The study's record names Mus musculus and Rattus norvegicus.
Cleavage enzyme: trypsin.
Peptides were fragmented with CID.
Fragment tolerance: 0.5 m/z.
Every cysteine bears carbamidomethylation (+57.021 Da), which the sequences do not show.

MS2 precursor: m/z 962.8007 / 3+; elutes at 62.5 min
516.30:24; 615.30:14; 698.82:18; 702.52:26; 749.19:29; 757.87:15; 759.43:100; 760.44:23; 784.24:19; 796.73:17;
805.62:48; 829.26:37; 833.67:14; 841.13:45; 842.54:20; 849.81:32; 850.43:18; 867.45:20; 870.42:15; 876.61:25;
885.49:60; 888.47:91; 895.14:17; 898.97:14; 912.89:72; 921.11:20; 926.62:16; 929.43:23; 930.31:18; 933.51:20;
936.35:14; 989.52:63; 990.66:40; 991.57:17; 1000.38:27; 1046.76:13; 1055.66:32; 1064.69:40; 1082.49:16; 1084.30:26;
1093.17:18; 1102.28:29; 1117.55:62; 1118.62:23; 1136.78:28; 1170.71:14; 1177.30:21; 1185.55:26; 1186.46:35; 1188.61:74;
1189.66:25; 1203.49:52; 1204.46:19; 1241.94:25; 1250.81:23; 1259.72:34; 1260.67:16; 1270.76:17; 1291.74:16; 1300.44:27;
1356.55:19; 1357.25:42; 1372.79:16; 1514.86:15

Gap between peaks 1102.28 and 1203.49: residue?
A gap of 101.21 fits threonine (T), residue mass 101.05.

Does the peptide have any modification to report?
No, there is none to report.

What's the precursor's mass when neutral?
By the relation M = (m/z − 1.00728) × 3, M is 2885.380 Da.

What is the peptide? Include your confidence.
1. PNYHDSDSGETPLTLAAQTEGSVEVIR	firm

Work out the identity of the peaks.
516.30,y4
615.30,y5
702.52,y6
757.87,b14++
759.43,y7
760.44,y7 iso1
829.26,b7
842.54,y16++
849.81,b16++
870.42,y8-H2O
876.61,b17-H2O++
885.49,b17++
888.47,y8
989.52,y9
990.66,y9 iso1
1055.66,b20-H2O++
1064.69,b20++
1093.17,b21++
1102.28,b10
1117.55,y10
1118.62,y10 iso1
1136.78,b22++
1186.46,b23++ or b11-NH3
1188.61,y11
1189.66,y11 iso1
1203.49,b11
1204.46,b11 iso1
1250.81,b24++
1259.72,y12
1260.67,y12 iso1
1300.44,b12 or b25++
1356.55,b26++
1372.79,y13